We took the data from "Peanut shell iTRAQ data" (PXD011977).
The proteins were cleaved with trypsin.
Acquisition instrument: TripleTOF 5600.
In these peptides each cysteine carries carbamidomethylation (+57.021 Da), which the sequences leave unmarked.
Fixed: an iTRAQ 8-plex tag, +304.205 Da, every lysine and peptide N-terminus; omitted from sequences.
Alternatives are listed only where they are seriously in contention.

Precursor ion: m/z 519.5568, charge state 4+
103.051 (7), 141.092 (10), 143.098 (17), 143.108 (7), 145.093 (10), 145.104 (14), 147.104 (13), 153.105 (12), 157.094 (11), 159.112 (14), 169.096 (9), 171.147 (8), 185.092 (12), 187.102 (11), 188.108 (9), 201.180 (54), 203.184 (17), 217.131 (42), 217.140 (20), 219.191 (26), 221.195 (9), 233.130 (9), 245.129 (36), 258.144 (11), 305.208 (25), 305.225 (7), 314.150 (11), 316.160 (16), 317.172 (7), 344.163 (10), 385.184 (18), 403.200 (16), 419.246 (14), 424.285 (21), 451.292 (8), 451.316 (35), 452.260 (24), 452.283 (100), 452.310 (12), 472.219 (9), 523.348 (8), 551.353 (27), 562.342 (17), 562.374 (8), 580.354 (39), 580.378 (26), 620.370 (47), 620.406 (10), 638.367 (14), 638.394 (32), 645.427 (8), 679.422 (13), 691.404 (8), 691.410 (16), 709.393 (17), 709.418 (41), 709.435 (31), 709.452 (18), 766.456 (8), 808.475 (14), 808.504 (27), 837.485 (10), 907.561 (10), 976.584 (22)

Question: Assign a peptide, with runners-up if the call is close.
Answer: FVSAVVSPFASVEK [99%]

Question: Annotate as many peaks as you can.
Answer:
mz,ion
258.144,int(VSA)
305.208,tag ion
419.246,y5 2+
424.285,a1
451.316,y1
452.283,b1
523.348,a2
551.353,b2
562.342,y2-H2O
580.354,y2
620.370,b3-H2O
638.367,b3
679.422,y3
691.410,b4-H2O
709.418,b4
766.456,y4
808.475,b5
837.485,y5
907.561,b6
976.584,b7-H2O

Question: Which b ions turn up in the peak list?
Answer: b1, b2, b3, b4, b5 and b6.

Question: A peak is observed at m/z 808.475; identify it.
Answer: m/z 808.475 represents b5, namely the first 5 residues (FVSAV), charge 1+.

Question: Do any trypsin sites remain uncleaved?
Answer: Missed cleavages: none.

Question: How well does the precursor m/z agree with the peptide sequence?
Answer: The error is +2.7 ppm, given a calculated m/z of 519.5554.